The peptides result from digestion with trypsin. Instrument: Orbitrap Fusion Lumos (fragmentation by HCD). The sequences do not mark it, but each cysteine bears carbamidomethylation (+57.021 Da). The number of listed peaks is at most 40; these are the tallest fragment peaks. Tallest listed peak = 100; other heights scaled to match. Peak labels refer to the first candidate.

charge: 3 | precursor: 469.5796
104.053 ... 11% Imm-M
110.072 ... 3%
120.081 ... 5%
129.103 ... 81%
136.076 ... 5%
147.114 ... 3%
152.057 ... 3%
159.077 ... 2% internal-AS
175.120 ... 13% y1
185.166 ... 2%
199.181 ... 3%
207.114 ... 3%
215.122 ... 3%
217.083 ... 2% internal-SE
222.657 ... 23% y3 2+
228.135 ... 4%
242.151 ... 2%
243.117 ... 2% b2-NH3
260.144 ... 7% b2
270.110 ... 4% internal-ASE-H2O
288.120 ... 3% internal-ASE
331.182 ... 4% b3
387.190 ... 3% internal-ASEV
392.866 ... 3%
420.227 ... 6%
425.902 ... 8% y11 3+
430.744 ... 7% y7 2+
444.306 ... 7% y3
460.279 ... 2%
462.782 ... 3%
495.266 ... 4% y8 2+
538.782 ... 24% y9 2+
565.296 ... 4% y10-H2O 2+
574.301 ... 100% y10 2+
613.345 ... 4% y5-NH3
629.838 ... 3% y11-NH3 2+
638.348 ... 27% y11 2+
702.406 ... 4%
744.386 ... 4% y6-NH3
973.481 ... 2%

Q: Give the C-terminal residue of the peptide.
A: R = arginine.

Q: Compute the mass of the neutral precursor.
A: Taking the proton mass 1.00728 off the m/z and then multiplying by 3 gives 1405.717 Da.

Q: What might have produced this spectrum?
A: MKASEVMADLRR
Est. probability: 99%